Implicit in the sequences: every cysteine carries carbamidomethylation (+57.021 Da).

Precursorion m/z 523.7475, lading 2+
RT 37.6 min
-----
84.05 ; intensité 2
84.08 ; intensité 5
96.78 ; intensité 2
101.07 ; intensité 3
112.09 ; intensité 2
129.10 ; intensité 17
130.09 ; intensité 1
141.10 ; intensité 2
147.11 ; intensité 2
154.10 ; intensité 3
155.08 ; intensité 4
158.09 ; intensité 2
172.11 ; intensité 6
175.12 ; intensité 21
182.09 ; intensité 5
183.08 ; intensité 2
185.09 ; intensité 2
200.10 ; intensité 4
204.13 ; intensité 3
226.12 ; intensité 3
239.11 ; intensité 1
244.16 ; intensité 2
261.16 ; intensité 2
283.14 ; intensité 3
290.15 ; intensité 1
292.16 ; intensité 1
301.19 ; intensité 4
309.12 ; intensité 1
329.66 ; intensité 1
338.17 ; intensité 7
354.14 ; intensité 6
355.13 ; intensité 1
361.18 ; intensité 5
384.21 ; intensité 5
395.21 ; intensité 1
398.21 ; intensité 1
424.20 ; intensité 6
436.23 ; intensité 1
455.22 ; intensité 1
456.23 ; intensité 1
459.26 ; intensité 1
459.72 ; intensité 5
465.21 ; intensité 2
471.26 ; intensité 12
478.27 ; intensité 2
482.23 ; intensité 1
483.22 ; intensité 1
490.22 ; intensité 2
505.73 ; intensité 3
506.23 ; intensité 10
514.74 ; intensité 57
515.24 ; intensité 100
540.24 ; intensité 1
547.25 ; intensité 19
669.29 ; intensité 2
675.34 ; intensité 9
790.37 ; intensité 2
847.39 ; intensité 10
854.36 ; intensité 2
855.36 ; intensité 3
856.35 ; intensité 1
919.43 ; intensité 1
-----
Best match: QAGDKGEADR
Probability: 0.99
Mods: none; Chemical formula: C40H67N15O18; Explained intensity: 75%; Bonds covered: 9 of 9; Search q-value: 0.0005; Neutral mass: 1045.480 Da; Peptide ends: one end was not made by the enzyme; Residues whose order the peaks leave open: none
Labelled peaks: {"prec-17(2+)": 515.24, "prec-18(2+)": 514.74, "y1": 175.12, "y5": 547.25, "y8": 847.39, "y6": 675.34, "y6(2+)": 338.17, "a2": 172.11, "b4-18": 354.14, "y8(2+)": 424.20, "y9(2+)": 459.72, "immonium K-17": 84.08, "b2-18": 182.09, "y3": 361.18, "b2": 200.10, "a1": 101.07, "b2-17": 183.08, "y4": 490.22, "y7": 790.37, "b9-18": 854.36, "y1-17": 158.09, "immonium R-17": 112.09, "immonium E-18": 84.05, "b7-17": 669.29, "b3-18": 239.11, "b5-18": 482.23, "y6-17(2+)": 329.66, "b5-17": 483.22, "y2": 290.15, "b6-17": 540.24}

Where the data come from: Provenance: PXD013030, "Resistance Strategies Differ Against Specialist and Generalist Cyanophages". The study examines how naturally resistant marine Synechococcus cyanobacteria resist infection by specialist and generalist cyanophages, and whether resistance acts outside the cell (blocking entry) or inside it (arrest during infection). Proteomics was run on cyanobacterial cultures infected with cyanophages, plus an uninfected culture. Conditions of this sample: organism: Synechococcus; treatment: cyanophage infection. Protease for the digest: trypsin. Spectra from Q Exactive, fragmentation method HCD.